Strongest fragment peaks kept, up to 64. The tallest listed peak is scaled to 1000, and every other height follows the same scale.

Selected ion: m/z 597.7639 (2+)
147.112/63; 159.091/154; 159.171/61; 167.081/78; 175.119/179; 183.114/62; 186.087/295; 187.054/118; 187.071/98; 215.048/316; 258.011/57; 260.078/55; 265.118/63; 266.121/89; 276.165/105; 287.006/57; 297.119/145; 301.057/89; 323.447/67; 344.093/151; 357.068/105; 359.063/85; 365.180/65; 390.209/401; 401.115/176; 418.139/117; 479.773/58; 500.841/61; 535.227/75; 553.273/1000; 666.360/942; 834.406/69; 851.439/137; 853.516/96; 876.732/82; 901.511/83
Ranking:
#1 C[Pyro-carbamidomethyl]AEGQLYNTR [more likely than not]
Observed mass: 1193.513 Da
Labelled peaks: 175.119 -> y1; 186.087 -> int. GQ; 187.054 -> a2; 187.071 -> int. EG; 215.048 -> b2; 276.165 -> y2; 344.093 -> b3; 390.209 -> y3; 401.115 -> b4; 553.273 -> y4; 666.360 -> y5; 834.406 -> y7-NH3; 851.439 -> y7

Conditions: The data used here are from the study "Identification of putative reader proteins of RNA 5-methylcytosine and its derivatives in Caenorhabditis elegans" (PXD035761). The sample was sourced from Caenorhabditis elegans. Sample conditions: material: whole worm lysate, RNA bait pulldown; time: gravid adult; medium: NGM plates with E. coli HB101. Digest: trypsin. Note that the instrument was Q Exactive. Fragments with a clear isotope pattern were recalculated as singly charged ions.